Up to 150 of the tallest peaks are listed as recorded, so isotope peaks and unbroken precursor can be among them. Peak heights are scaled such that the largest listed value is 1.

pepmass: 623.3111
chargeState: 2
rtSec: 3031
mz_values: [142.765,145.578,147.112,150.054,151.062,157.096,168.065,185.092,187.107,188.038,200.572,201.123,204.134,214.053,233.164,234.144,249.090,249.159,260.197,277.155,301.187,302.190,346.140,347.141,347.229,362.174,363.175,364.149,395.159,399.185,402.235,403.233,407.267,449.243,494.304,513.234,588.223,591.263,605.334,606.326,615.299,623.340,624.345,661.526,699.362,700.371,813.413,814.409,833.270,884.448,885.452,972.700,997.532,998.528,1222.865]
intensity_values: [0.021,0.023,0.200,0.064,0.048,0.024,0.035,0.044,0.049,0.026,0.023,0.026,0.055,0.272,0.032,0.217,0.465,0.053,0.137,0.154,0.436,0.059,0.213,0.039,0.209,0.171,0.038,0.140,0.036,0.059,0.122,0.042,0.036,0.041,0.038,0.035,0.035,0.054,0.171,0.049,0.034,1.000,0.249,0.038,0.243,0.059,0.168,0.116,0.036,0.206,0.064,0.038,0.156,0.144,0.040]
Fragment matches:
ion	m/z
y_1	147.11
b_2-CH4SO	185.09
y_2-NH3	187.11
y_2	204.13
b_2	249.09
y_3	301.19
y_3 M+1	302.19
b_3	362.17
b_3 M+1	363.18
int(PEAT)	399.19
y_4	402.24
y_7	699.36
y_7 M+1	700.37
y_8	813.41
y_8 M+1	814.41
y_9	884.45
y_9 M+1	885.45
y_10	997.53
y_10 M+1	998.53
Possible identities:
1. TM[Oxidation]LANPEATPGK - high, 99%
Modifications: oxidation on M2 | Molecular formula: C52H88N14O19S | Calculated mass: 1244.6071 Da | Precursor error: +0.4 ppm | From protein: Uncharacterized protein (Bd0746, Q6MPU5) | Species: Bdellovibrio bacteriovorus | Measured neutral mass: 1244.608 Da

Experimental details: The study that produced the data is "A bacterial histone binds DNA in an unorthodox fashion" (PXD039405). Protease: trypsin. The spectra were recorded with HCD fragmentation.